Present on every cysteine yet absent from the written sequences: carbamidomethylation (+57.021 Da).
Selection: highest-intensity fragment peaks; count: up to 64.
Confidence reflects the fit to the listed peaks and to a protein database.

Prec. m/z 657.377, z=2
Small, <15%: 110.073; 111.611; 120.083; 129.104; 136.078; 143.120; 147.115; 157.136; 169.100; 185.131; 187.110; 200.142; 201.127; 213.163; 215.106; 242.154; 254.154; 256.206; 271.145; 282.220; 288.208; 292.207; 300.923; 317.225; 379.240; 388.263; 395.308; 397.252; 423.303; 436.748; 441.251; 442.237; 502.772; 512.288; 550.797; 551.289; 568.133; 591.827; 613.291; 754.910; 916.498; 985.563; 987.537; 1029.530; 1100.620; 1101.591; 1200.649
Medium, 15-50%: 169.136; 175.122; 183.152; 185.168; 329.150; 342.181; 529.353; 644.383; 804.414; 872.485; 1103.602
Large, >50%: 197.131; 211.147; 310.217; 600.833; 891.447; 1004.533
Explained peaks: y1 +R (175.12), y2 +I (288.21), y5 +GAL (529.35), y6 +N[+0.9840] (644.38), y7 +C (804.41), y8 +S (891.45), y9 +I (1004.53), y9^2 (502.77), y10 +V (1103.60), y11 +P (1200.65), y11^2 (600.83), b2 +LP (211.15), b3 +V (310.22), b4 +I (423.30), y11-H2O^2 (591.83), b3-H2O (292.21), a2 (183.15), a3 (282.22), a4 (395.31), internal-AL-CO (157.14), internal-PV-CO (169.14), internal-AL (185.13), internal-VI-CO (185.17), internal-PV (197.13), internal-IS (201.13), internal-VI (213.16), internal-GAL (242.15), internal-PVIS (397.25)
Match: LPVISCN[+0.9840]GALIR
Conf.: firm
Chemical formula: C57H100N16O17S
Monoisotopic mass: 1312.7173 Da
Matched intensity: 74%
Protein match: Cof-type HAD-IIB family hydrolase (BTBSAS_90003, A0A1D2LPH8)
Protein positions: 64-75
Precursor neutral mass: 1312.739 Da

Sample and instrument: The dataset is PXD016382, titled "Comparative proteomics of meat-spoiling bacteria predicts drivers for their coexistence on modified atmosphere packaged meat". Sample details: material: bacterial cells; medium: meat simulation medium; time: exponential growth phase. The protein sample was treated with trypsin for digestion. Data were collected with HCD fragmentation on Q Exactive HF-X.